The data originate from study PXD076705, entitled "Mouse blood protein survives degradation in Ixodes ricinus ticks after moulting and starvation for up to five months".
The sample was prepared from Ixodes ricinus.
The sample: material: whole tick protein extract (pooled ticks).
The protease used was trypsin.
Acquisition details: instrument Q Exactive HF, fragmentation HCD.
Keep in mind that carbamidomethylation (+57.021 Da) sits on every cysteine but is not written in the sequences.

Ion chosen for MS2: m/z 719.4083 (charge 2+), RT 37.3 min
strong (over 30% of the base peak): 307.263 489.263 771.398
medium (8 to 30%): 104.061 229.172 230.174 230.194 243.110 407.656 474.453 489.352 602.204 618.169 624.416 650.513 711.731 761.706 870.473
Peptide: LLNQVVGPQPGSTK
Conf.: weak
Observed mass: 1436.802 Da
Peak annotations:
y5: 489.26
y8: 771.40
y9: 870.47